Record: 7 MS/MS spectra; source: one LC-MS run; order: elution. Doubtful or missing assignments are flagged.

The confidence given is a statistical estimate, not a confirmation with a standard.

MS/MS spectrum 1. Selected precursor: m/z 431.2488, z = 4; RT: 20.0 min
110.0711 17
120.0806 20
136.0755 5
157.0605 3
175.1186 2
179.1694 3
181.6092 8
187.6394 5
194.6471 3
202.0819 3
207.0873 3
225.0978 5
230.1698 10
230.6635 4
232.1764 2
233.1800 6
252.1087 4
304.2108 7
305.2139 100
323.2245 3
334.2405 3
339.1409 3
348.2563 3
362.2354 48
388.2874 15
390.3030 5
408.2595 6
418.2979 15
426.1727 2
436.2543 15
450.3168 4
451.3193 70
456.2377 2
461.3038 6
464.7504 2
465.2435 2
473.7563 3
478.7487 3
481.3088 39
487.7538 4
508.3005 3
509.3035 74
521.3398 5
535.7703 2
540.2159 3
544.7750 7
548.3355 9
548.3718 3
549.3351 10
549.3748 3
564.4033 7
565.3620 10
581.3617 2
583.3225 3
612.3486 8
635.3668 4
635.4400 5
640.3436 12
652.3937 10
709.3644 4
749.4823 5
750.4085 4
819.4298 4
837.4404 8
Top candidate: no reliable match

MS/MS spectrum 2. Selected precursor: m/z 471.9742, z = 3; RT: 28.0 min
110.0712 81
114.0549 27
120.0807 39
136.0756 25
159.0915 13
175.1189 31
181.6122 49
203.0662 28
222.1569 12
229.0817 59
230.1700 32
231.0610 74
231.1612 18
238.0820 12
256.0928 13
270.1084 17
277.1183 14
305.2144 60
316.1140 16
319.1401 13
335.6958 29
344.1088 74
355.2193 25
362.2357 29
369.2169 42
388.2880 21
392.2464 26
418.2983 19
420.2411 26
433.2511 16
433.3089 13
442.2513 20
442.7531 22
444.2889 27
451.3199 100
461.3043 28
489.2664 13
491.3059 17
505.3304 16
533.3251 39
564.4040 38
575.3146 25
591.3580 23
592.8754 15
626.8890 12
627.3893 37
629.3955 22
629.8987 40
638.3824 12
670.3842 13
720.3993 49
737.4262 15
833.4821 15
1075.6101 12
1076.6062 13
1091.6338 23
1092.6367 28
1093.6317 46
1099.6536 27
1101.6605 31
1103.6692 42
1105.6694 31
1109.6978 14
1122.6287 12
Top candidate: no peptide assigned

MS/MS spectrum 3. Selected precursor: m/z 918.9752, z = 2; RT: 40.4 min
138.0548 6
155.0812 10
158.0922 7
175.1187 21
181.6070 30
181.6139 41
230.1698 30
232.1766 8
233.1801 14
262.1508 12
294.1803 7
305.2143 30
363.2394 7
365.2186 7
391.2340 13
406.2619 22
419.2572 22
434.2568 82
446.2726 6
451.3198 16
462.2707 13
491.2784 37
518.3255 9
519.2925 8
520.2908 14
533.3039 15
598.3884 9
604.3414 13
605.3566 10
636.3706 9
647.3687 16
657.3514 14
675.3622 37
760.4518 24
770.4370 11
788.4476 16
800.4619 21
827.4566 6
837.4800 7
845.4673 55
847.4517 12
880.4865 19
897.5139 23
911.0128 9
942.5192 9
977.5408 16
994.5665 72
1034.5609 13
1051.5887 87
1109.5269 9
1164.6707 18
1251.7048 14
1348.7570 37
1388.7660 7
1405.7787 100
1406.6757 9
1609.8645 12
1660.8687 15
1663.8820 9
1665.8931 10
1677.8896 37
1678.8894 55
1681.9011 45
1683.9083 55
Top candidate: (tmtpro)-NVSC(cam)EVDMFK(tmtpro)
ID confidence: very low, 30%
Runners-up: something unlisted [medium, 70%]
Interpreted peaks: 305.21 (tag ion) | 419.26 (b1) | 451.32 (y1) | 518.33 (b2) | 598.39 (y2) | 605.36 (b3)

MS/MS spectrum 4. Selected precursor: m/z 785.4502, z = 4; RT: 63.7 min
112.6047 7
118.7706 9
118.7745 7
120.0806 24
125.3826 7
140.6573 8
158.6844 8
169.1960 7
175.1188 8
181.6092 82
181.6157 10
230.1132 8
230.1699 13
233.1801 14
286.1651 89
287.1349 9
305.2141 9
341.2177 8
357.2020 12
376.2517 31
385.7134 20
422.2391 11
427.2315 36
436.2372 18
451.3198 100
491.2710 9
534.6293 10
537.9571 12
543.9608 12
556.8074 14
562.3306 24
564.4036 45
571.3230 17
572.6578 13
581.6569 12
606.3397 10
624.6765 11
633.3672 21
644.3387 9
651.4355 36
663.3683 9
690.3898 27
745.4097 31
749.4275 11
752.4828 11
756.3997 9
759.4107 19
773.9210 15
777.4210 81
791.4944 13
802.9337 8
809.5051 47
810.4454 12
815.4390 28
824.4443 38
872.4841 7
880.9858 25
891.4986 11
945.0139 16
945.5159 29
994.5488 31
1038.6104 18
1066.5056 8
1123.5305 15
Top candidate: no peptide assigned

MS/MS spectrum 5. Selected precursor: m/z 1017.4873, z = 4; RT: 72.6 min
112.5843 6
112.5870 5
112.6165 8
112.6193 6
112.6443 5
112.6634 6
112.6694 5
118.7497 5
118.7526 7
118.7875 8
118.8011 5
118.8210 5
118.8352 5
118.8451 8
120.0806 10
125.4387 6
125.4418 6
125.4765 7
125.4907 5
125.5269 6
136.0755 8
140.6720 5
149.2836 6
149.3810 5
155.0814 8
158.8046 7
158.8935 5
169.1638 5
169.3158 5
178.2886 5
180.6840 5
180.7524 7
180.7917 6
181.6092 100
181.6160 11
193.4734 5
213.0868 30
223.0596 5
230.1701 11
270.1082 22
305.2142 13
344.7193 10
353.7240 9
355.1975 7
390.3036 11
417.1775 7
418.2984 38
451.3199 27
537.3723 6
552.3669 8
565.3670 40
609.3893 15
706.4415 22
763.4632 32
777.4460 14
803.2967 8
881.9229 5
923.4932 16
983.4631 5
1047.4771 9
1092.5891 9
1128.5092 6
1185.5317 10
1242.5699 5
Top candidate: no peptide assigned

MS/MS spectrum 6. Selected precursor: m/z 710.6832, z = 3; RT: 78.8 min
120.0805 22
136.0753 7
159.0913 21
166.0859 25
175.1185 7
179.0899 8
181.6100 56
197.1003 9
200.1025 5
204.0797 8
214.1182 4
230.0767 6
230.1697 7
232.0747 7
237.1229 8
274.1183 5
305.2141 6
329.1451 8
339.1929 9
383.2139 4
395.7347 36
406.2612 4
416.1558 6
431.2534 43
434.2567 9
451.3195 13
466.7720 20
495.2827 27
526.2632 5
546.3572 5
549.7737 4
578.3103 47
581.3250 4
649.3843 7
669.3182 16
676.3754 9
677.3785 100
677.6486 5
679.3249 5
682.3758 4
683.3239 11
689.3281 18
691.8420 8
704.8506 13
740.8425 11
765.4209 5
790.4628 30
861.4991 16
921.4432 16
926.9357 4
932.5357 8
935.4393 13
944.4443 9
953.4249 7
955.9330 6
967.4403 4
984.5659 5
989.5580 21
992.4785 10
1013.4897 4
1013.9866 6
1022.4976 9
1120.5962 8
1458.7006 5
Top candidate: no peptide assigned

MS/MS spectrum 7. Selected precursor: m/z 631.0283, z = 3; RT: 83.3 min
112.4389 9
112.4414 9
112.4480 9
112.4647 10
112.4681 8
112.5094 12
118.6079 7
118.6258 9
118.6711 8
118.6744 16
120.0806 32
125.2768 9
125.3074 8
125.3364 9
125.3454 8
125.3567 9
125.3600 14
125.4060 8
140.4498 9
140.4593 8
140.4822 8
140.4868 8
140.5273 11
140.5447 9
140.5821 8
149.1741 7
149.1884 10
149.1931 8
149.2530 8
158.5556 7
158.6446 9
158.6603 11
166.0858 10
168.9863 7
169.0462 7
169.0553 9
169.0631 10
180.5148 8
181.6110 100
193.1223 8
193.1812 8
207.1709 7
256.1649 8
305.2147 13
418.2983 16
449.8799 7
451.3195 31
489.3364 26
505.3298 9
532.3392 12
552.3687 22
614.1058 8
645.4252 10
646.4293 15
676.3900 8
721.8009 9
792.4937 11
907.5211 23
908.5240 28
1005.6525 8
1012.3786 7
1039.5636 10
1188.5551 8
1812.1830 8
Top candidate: (tmtpro)-LNIFDMMAVTK(tmtpro)
ID confidence: fairly high, 95%
Error: +1.4 ppm
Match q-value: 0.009
Source protein: Small ribosomal subunit protein mS31 (MRPS31, Q92665)
Stretches of unproven order: M6-V9
Interpreted peaks: 120.08 (imm. F) | 305.21 (tag ion) | 418.30 (b1) | 451.32 (y1) | 532.34 (b2) | 552.37 (y2) | 645.43 (b3) | 792.49 (b4) | 907.52 (b5)

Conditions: The sample is from Homo sapiens. Conditions of this sample: material: Merkel cell carcinoma cells. Digestion was done with trypsin. The instrument in this experiment was Orbitrap Eclipse; ions were fragmented by HCD.